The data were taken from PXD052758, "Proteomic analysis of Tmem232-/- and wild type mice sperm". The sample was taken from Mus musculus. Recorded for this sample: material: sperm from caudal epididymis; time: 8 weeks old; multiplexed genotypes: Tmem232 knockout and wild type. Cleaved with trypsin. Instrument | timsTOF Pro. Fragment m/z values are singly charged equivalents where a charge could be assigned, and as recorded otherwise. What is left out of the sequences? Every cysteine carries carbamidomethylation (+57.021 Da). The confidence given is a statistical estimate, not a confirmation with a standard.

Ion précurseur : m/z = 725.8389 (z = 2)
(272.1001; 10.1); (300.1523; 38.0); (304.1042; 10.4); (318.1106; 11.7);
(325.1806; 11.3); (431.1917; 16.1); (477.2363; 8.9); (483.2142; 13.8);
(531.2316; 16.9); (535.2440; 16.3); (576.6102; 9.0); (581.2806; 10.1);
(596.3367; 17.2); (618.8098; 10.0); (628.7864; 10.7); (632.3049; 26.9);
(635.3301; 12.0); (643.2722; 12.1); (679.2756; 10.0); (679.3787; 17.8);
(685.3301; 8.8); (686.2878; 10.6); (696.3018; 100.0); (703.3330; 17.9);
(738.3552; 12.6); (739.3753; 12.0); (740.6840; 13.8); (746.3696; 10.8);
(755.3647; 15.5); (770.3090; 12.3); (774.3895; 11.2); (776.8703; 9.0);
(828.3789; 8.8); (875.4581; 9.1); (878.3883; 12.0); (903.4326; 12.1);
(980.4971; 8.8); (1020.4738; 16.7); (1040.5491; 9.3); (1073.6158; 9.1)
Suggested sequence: GEIMPNIPQM(ox)SAF [0.45]; alternatively GEIMPNIP(ox)QMSAF [0.20]
Interpreted peaks, assuming the first: [(696.3018, "y6+"), (300.1523, "b3+"), (1020.4738, "y9+"), (535.2440, "y5-CH4SO+"), (431.1917, "b4+"), (755.3647, "b7+"), (738.3552, "b7-NH3+"), (679.2756, "y6-NH3+"), (980.4971, "b9+")]